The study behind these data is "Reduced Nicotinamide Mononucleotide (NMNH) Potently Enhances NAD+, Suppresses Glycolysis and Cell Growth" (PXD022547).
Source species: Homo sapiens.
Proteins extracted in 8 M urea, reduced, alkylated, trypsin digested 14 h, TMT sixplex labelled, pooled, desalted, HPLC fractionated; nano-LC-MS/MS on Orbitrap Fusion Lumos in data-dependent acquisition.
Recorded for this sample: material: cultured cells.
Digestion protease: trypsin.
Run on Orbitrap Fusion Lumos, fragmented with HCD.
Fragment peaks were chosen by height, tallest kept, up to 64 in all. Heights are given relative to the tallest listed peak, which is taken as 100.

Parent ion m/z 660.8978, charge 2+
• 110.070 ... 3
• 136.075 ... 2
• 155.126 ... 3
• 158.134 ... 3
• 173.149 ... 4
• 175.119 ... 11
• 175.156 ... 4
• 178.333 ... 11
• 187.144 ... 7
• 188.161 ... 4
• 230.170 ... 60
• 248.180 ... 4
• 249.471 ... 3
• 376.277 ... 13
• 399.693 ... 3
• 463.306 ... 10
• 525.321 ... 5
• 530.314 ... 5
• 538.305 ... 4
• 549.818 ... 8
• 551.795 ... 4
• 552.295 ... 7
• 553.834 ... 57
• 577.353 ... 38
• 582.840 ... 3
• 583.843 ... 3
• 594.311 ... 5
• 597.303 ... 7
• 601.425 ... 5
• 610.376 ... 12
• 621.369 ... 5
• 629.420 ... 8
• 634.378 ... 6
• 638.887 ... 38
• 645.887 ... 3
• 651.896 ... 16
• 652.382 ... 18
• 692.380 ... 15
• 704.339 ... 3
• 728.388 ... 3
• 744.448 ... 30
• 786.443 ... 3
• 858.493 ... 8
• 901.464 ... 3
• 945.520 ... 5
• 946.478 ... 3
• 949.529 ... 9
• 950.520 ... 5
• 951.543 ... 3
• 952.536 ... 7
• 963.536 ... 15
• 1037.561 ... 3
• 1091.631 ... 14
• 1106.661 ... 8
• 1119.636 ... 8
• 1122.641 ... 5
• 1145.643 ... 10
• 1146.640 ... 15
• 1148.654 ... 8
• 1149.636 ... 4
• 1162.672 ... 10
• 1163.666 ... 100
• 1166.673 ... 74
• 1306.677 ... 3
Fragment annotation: {"376.28": "y1", "463.31": "y2", "577.35": "y3", "692.38": "y4", "525.32": "y5 2+", "1106.66": "y6", "553.83": "y6 2+", "610.38": "y7 2+", "629.42": "b4", "744.45": "b5", "858.49": "b6", "945.52": "b7", "187.14": "a2", "601.43": "a4", "651.90": "p-H2O 2+", "652.38": "p-NH3 2+", "530.31": "int. GK(+229.16)D", "230.17": "tag ion"}
Interpretation: TLGK(+229.16)DNSK(+229.16)
Confidence in the match: 99%
Other possibilities: nothing close
Mods: a TMT 6/10/11-plex tag on K4 and a TMT 6/10/11-plex tag on K8
Formula: C51[13C]8H103N13[15N]2O18
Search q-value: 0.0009
Source protein: Serpin B6 (SERPINB6, P35237)
Protein positions: 18-25
Taxon: Homo sapiens
Neutral mass: 1319.781 Da